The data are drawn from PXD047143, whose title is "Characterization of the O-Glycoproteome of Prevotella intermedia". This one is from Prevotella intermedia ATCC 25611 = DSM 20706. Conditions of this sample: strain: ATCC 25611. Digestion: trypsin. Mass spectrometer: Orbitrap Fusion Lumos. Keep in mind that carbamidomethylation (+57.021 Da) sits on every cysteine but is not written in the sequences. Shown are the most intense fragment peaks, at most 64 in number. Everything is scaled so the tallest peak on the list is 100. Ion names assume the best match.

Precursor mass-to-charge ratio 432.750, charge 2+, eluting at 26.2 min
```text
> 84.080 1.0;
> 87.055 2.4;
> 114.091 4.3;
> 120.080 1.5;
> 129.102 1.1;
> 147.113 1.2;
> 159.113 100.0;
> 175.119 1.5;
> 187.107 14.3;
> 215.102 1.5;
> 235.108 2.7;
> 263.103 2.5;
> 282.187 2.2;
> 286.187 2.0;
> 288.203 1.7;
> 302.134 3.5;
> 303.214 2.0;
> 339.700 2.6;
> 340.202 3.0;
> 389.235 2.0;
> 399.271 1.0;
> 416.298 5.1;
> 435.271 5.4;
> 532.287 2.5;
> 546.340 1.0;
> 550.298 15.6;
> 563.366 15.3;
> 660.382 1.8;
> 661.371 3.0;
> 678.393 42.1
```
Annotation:
147.113 → y1
303.214 → y2
416.298 → y3
563.366 → y4
282.187 → y4²⁺
678.393 → y5
339.700 → y5²⁺
389.235 → y6²⁺
187.107 → b2
302.134 → b3
129.102 → y1-H2O
286.187 → y2-NH3
399.271 → y3-NH3
546.340 → y4-NH3
660.382 → y5-H2O
661.371 → y5-NH3
159.113 → a2
215.102 → int VD
235.108 → int DF-CO
263.103 → int DF
532.287 → int DFLR
84.080 → immonium K-NH3
120.080 → immonium F
Candidate peptides:
- SVDFLRK (0.99)
Intensity explained: 86%
Bond coverage: 6 of 6
Measured neutral mass: 863.485 Da